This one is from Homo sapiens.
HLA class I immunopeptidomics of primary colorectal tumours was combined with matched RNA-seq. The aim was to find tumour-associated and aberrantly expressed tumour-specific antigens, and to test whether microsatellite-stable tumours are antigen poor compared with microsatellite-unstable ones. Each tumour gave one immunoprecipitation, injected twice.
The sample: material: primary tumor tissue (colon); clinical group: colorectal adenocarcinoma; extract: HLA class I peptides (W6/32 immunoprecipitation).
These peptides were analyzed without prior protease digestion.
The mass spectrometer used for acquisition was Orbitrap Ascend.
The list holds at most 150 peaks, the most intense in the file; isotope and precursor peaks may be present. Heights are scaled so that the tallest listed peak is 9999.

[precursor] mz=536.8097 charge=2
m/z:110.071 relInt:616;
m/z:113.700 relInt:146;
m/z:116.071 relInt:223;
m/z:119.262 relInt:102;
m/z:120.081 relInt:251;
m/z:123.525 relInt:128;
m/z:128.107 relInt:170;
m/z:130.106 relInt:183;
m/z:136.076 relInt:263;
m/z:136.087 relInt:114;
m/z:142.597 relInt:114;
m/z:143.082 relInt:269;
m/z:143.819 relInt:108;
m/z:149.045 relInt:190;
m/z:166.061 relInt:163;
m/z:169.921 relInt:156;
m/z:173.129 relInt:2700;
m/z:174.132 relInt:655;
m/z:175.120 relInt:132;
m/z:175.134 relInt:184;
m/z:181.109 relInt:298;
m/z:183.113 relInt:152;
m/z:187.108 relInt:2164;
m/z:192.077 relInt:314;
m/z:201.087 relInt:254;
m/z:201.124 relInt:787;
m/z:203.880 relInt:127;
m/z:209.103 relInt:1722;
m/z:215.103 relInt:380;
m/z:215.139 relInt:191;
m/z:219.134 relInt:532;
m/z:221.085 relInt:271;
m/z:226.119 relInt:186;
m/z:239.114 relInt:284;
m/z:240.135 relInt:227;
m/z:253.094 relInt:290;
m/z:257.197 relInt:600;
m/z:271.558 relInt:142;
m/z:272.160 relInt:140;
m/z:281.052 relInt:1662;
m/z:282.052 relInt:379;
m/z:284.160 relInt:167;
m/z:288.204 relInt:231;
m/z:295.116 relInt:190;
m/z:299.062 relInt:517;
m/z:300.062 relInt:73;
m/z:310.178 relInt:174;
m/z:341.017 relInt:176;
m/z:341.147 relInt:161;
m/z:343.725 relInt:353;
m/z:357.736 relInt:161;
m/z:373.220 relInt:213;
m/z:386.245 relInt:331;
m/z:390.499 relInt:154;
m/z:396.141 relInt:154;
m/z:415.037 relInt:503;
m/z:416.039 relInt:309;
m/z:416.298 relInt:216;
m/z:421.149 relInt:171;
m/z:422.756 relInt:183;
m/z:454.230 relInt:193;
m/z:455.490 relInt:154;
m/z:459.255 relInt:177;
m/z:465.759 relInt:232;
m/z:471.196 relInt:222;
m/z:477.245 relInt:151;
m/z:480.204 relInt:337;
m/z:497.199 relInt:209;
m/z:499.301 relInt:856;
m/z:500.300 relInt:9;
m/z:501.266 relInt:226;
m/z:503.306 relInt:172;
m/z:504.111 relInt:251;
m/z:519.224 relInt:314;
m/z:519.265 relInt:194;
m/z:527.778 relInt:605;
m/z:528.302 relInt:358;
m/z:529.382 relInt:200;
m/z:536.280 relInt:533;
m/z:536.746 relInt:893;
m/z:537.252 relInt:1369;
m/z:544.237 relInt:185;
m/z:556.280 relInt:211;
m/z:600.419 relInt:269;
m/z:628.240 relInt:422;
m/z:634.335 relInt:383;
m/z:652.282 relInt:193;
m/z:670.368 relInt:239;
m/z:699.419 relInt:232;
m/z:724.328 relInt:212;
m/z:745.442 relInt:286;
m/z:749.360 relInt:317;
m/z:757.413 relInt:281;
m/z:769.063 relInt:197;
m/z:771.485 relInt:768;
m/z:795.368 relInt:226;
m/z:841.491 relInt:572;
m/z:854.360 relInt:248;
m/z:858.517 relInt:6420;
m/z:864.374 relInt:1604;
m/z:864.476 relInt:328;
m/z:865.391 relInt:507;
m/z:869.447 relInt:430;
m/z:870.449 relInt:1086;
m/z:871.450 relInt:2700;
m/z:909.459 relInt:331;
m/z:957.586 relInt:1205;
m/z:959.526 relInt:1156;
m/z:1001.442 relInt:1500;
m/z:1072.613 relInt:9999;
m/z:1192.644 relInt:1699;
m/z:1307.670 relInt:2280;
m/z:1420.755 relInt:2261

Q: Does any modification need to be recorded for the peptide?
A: No, there is none to report.

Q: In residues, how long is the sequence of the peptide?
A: Peptide length = 10 residues.

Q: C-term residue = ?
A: Leucine or isoleucine, i.e. L/I.

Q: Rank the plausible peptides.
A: DVSGNAIKRL
Confidence: 99%
Other contenders: none

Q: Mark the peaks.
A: 288.204: y2, 416.298: y3, 529.382: y4, 600.419: y5, 357.736: y6++, 771.485: y7, 386.245: y7++, 858.517: y8, 957.586: y9, 215.103: b2, 544.237: b6, 841.491: y8-NH3, 341.147: b4-H2O, 187.108: a2, 528.302: prec-NH3++, 1072.613: prec

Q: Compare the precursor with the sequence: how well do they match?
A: The expected m/z is 536.8091, making the error +1.1 ppm.

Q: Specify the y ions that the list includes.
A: y2, y3, y4, y5, y6, y7, y8 and y9.